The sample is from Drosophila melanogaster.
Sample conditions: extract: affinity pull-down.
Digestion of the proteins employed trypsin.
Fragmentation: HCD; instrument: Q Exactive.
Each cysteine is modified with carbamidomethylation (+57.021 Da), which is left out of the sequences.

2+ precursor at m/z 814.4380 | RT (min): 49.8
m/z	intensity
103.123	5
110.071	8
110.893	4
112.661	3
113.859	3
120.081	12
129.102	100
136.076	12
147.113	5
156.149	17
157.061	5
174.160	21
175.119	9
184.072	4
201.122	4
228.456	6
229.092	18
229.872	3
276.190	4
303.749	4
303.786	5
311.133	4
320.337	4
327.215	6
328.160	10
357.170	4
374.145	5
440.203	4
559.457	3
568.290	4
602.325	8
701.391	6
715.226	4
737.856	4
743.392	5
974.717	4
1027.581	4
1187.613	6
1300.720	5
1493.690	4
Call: NNVLCNVIVPTAASR, probability 0.90
Molecular formula: C68H118N22O22S
Error: +6.3 ppm
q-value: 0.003
Neutral mass: 1626.861 Da
Residues whose order the peaks leave open: N6-I8, P10-S14
Peak identities:
m/z 175.12: y1
m/z 229.09: b2
m/z 311.13: b3-NH3
m/z 328.16: b3
m/z 374.15: int(CNV)
m/z 602.33: y6
m/z 701.39: y7
m/z 1027.58: y10
m/z 1187.61: y11